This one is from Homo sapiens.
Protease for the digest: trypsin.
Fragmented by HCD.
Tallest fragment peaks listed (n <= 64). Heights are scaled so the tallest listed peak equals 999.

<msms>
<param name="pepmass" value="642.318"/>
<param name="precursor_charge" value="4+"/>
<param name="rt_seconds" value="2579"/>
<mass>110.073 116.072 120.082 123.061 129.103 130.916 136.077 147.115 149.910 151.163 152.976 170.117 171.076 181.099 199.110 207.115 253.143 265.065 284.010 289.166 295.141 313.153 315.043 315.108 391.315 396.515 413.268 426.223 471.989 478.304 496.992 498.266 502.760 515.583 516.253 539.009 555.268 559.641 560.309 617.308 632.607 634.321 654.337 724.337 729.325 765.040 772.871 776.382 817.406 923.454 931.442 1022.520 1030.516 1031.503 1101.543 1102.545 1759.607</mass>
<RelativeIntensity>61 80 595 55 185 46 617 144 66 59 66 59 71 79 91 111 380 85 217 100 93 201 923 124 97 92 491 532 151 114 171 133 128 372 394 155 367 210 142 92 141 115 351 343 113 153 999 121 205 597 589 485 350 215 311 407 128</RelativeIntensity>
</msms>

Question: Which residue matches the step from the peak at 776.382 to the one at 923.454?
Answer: The spacing of 147.072 matches phenylalanine (F), whose residue mass is 147.068.

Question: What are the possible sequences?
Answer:
1. KKDSETSFVPTNMAVNYVQ(+0.98)HNR 0.98

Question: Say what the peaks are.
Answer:
- 110.07: immonium H
- 120.08: immonium F
- 129.10: b_2^2+
- 136.08: immonium Y
- 181.10: int(PT-H2O)
- 199.11: int(PT)
- 289.17: y_2
- 295.14: int(PTN-H2O)
- 313.15: int(PTN)
- 426.22: y_3
- 502.76: b_9-H2O^2+
- 515.58: y_13^3+
- 555.27: y_4
- 654.34: y_5
- 724.34: y_12^2+
- 772.87: y_13^2+
- 776.38: b_7
- 817.41: y_6
- 923.45: b_8
- 931.44: y_7
- 1022.52: b_9
- 1030.52: y_8
- 1101.54: y_9
- 1102.55: b_10-NH3

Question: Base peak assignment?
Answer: It is y_13^2+ at m/z 772.871: the last 13 residues (PTNMAVNYVQHNR), charge 2+.

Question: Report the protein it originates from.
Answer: Splicing factor C9orf78 (C9orf78, Q9NZ63), residues 205 to 226.